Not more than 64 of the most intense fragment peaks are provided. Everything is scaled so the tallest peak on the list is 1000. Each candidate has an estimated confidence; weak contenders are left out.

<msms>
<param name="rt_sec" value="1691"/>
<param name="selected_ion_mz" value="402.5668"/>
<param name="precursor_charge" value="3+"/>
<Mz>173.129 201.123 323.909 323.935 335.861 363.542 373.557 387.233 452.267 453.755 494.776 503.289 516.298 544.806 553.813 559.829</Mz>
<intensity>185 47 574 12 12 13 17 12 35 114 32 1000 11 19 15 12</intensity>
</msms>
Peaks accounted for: 453.755: y8++, 503.289: y9++, 335.861: y9+++, 559.829: y10++, 373.557: y10+++, 201.123: b2+, 452.267: b8++, 516.298: b9++, 544.806: b10++, 494.776: y9-NH3++, 173.129: a2+
Assignment: SIVGRPRHQGV, confident
PTMs: none
Calculated monoisotopic mass: 1204.6789 Da
Precursor mass error: -0.3 ppm
Explained intensity: 70%
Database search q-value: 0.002
Observed mass: 1204.679 Da
Stretches of unproven order: G4-H8

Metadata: This sample is of Homo sapiens origin. Cell lysis, HLA class I capture with W6/32 or HLA-DR capture with L243 on Protein A Sepharose, acetic acid elution, MWCO filtration, C18 StageTip desalting; nanoLC-MS/MS on in-house C18 columns, Orbitrap Elite (patients) or Fusion Lumos (cell lines). Data were acquired on peptides that had not been treated with a protease. Precursor fragmentation: CID.